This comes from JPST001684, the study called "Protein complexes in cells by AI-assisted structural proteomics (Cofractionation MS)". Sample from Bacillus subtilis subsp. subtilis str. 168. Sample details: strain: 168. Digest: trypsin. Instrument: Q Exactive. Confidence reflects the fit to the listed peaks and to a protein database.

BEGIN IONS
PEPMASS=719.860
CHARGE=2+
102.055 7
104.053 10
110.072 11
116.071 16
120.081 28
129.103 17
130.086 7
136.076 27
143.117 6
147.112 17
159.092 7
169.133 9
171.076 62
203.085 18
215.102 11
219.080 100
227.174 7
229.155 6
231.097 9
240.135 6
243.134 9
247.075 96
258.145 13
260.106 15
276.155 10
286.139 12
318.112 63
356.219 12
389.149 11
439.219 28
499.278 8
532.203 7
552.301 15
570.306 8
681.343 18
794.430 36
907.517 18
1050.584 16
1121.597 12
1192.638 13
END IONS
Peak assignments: 147.112 [y1 +K], 276.155 [y2 +E], 439.219 [y3 +Y], 552.301 [y4 +L], 681.343 [y5 +E], 794.430 [y6 +I], 907.517 [y7 +I], 1050.584 [y8 +E(+14.02)], 1121.597 [y9 +A], 1192.638 [y10 +A], 247.075 [b2 +DM], 318.112 [b3 +A], 389.149 [b4 +A], 532.203 [b5 +E(+14.02)], 129.103 [y1-H2O], 130.086 [y1-NH3], 258.145 [y2-H2O], 219.080 [a2], 203.085 [MA internal], 215.102 [AE(+14.02) internal], 227.174 [II internal], 243.134 [IE internal], 286.139 [AAE(+14.02) internal], 356.219 [IIE internal], 499.278 [E(+14.02)IIE internal], 102.055 [Imm-E], 104.053 [Imm-M], 136.076 [Imm-Y]
Hits:
  DMAAE(+14.02)IIELYEK: good, 90%
Modifications: methylation on E5 | Molecular formula: C64H103N13O22S | Theoretical neutral mass: 1437.7061 Da | Intensity explained: 77% | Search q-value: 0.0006 | Species: Bacillus subtilis | Observed mass: 1437.705 Da